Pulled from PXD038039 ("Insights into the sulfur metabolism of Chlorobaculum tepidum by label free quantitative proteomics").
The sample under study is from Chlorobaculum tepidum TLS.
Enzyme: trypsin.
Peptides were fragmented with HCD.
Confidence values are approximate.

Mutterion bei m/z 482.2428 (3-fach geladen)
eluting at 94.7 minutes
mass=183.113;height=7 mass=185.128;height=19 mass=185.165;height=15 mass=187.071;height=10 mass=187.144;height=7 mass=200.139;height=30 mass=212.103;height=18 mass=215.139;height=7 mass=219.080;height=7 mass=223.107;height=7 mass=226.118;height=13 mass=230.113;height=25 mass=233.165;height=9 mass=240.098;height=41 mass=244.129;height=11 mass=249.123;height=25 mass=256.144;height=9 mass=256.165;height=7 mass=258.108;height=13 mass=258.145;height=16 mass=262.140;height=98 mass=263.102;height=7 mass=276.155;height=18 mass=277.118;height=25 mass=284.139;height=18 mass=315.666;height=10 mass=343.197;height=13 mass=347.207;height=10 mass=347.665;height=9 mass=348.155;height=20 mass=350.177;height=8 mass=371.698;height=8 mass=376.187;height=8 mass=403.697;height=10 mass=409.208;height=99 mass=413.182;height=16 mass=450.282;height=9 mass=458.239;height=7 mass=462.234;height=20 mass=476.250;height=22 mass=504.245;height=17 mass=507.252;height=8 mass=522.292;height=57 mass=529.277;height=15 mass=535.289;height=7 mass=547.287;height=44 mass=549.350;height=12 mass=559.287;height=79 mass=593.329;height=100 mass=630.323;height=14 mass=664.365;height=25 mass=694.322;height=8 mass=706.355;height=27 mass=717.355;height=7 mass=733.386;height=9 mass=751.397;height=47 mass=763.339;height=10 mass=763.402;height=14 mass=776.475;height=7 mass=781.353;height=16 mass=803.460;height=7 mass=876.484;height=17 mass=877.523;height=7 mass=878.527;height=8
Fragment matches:
262.140 → y2 +DK
409.208 → y3 +F
522.292 → y4 +L
593.329 → y5 +A
664.365 → y6 +A
751.397 → y7 +S
200.139 → b2 +AK
347.207 → b3 +F
476.250 → b4 +E
547.287 → b5 +A
694.322 → b6 +M[Oxidation]
347.665 → b6++
781.353 → b7 +S
244.129 → y2-H2O
733.386 → y7-H2O
183.113 → b2-NH3
458.239 → b4-H2O
230.113 → b4-NH3++
529.277 → b5-H2O
630.323 → b6-CH4SO
717.355 → b7-CH4SO
763.339 → b7-H2O
185.128 → internal AL
219.080 → internal AM[Oxidation]
249.123 → internal FE-CO
256.165 → internal AAL
263.102 → internal FD
277.118 → internal FE
343.197 → internal SAAL
348.155 → internal FEA
376.187 → internal LFD
Potential peptides:
- AKFEAM[Oxidation]SAALFDK - 0.99
Mass error: -0.2 ppm | Share of listed intensity explained: 62% | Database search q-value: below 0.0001 | Source protein: Chaperone protein DnaK (dnaK, Q8KEP3)